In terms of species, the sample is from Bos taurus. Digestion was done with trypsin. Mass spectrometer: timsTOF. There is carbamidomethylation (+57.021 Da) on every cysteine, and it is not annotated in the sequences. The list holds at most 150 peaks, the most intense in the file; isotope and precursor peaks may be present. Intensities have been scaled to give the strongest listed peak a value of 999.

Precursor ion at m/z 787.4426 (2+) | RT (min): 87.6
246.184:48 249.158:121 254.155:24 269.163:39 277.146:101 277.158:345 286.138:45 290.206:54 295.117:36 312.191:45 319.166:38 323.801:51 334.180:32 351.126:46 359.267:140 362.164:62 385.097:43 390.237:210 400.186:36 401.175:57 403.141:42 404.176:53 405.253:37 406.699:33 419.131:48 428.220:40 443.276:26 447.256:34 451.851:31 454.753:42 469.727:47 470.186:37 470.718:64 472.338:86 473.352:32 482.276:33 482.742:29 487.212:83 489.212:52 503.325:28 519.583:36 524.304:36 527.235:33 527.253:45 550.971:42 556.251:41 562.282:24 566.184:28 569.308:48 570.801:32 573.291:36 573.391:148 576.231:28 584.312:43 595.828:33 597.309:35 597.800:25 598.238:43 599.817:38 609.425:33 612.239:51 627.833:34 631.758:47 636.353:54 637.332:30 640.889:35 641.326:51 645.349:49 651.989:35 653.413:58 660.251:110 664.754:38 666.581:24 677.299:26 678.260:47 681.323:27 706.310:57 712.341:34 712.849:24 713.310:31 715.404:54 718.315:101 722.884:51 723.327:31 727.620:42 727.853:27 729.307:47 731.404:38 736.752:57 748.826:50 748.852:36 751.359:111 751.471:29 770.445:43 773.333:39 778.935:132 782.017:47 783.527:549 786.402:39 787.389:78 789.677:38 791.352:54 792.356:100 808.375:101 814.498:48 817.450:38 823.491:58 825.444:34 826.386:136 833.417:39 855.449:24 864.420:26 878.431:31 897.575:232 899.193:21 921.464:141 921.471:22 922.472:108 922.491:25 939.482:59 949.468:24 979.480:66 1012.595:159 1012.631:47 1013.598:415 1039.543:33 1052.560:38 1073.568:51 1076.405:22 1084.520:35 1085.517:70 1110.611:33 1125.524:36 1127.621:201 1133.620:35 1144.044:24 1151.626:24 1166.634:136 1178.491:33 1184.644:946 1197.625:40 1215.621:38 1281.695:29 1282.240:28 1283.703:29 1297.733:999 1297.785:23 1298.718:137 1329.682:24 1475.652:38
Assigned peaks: 246.184 y2, 249.158 a2, 277.158 b2, 286.138 IGD internal, 312.191 PLT internal, 359.267 y3, 390.237 b3, 447.256 b4, 472.338 y4, 562.282 b5, 573.391 y5, 584.312 y11-NH3++, 677.299 b6, 773.333 b7-H2O, 778.935 p-NH3++, 783.527 y7, 791.352 b7, 897.575 y8, 1012.595 y9, 1084.520 b10-H2O, 1085.517 b10-NH3, 1110.611 y10-NH3, 1127.621 y10, 1166.634 y11-H2O, 1184.644 y11, 1197.625 b11-H2O, 1215.621 b11, 1297.733 y12
Top hit: IYIGDDNPLTLIVK, firm
Modified residues: none | Calculated mass: 1572.8763 Da | Mass error: -3.6 ppm | Intensity explained: 46% | Order not shown by the fragments: I1-Y2, P8-L9, V13-K14